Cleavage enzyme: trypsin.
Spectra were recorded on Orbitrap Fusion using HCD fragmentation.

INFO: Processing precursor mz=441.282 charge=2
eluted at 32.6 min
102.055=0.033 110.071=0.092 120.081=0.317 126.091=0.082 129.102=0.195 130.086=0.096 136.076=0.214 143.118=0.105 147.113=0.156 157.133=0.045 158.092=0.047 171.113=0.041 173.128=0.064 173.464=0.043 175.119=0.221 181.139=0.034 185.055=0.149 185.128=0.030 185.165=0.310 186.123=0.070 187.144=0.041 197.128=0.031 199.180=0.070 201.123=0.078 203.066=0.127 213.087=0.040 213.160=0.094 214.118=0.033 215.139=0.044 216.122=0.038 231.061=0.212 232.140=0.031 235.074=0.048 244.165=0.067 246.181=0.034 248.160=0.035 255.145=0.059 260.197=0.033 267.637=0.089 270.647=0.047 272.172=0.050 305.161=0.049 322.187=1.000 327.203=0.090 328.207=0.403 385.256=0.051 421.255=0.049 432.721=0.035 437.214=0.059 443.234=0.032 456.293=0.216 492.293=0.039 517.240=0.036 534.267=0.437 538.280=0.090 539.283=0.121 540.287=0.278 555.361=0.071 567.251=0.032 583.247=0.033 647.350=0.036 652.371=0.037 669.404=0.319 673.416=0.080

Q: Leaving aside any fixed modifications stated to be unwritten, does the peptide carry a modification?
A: No, nothing to report.

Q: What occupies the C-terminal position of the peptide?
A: R, arginine.

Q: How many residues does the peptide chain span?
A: 8 residues.

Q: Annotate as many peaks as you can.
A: 175.119: y1, 272.172: y2, 385.256: y3, 456.293: y4, 555.361: y5, 669.404: y6, 213.160: b2, 327.203: b3, 158.092: y1-NH3, 255.145: y2-NH3, 652.371: y6-NH3, 185.165: a2

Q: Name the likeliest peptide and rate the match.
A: LVNVALPR
Probability: 99%

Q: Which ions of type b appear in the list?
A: b2 and b3.

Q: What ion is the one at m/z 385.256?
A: The ion y3 gives the peak at m/z 385.256; it corresponds to the last 3 residues (LPR), charge 1+.

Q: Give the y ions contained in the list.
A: y1, y2, y3, y4, y5 and y6.

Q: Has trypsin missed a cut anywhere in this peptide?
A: None present.